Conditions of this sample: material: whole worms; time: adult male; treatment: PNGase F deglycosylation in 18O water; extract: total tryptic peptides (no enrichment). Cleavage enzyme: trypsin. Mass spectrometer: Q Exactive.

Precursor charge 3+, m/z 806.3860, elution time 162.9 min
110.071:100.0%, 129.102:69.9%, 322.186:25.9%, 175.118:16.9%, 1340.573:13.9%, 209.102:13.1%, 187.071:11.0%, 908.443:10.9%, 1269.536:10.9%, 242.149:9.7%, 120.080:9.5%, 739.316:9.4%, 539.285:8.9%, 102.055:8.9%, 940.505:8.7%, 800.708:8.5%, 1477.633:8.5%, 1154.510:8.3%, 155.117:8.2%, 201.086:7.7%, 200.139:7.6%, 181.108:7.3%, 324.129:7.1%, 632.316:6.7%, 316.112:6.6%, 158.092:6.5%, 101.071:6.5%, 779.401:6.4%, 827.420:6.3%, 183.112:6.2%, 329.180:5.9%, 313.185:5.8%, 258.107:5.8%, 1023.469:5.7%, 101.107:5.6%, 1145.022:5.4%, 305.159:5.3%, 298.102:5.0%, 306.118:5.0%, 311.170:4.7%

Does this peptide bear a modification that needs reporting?
No, none to report.

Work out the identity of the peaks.
175.118 y1 +R | 322.186 y2 +F | 779.401 y6 | 908.443 y7 +E | 1023.469 y8 +D | 1154.510 y9 +M | 1269.536 y10 +D | 1340.573 y11 +A | 1477.633 y12 +H | 739.316 y12 2+ | 1145.022 y20 2+ | 200.139 b2 +KA | 329.180 b3 +E | 827.420 b8 | 940.505 b9 +I | 539.285 b10 2+ +H | 632.316 b12 2+ +AD | 158.092 y1-NH3 | 305.159 y2-NH3 | 183.112 b2-NH3 | 311.170 b3-H2O | 101.107 a1 | 800.708 prec-NH3 3+ | 181.108 internal-HA-CO | 187.071 internal-EG | 201.086 internal-AE | 209.102 internal-HA | 242.149 internal-LQ | 258.107 internal-AEG | 298.102 internal-EGE-H2O | 313.185 internal-LQA | 316.112 internal-EGE | 324.129 internal-HAD | 101.071 immonium Q | 102.055 immonium E | 110.071 immonium H | 120.080 immonium F

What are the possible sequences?
1. KAEGELQAIHADMDETLNEFR	0.99

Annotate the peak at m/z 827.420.
The ion b8 accounts for m/z 827.420: the first 8 residues (KAEGELQA), charge 1+.